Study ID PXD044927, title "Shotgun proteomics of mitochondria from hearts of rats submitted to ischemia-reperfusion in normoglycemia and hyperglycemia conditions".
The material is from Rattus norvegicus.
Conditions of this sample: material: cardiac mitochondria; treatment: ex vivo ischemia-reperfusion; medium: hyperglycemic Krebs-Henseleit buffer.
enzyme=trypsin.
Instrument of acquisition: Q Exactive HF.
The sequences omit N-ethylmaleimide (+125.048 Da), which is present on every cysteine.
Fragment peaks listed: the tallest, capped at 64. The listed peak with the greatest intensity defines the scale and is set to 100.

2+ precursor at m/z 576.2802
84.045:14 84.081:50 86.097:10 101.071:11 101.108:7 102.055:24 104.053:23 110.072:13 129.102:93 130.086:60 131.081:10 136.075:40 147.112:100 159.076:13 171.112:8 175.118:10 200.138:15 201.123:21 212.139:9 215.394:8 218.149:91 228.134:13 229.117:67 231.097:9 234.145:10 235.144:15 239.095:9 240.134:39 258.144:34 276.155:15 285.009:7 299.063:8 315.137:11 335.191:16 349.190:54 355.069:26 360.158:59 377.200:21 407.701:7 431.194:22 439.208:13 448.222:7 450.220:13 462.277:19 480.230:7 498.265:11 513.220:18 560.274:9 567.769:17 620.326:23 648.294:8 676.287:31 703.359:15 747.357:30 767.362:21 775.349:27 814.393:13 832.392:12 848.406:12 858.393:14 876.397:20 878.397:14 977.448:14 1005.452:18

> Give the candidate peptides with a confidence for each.
1. RCQYVTEK (confidence 98%)

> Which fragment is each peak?
  84.045 imm E-H2O
  84.081 imm K-NH3
  101.071 imm Q
  101.108 imm K
  102.055 imm E
  129.102 y1-H2O
  130.086 y1-NH3
  136.075 imm Y
  147.112 y1
  258.144 y2-H2O
  276.155 y2
  377.200 y3
  513.220 b3
  567.769 parent-NH3++
  676.287 b4
  747.357 a5
  775.349 b5
  848.406 a6
  858.393 b6-H2O
  876.397 b6
  977.448 y7-H2O
  1005.452 b7
Probably mixed in: GTVQM[Oxidation]GLDTSK (2+), giving b2 159.076, y2 234.145, y3 335.191, y4 450.220, y6 620.326, y7 767.362